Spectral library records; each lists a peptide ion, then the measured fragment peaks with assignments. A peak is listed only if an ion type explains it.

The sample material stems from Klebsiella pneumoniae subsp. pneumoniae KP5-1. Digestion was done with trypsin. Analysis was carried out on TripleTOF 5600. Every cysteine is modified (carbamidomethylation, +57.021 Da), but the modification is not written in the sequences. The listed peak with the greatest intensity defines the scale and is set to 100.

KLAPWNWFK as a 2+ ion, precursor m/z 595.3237
242.1878  12% (b2)
294.1786  24% (y2)
313.2270  47% (b3)
480.2523  18% (y3)
577.2791  24% (y4-NH3)
763.3704  12% (y5-NH3)
877.4348  94% (y6)
948.4653  100% (y7)
1061.5576  76% (y8)
Reliability: 99%

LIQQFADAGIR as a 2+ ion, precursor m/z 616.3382
199.1757  17% (a2)
227.1805  17% (b2)
416.2430  22% (y4)
494.2649  39% (y9-H2O^2+)
503.2528  45% (y9^2+)
531.3076  29% (y5)
602.3380  55% (y6)
749.3710  33% (y7)
877.4449  60% (y8)
927.4787  13% (b9-NH3)
988.4912  24% (y9-NH3)
1005.4886  100% (y9)
Reliability: 99%

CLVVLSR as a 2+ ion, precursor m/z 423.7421
246.1210  31% (a2)
262.1431  11% (y2)
373.1799  18% (b3)
375.2246  8% (y3)
474.2859  32% (y4)
573.3553  100% (y5)
Reliability: 99%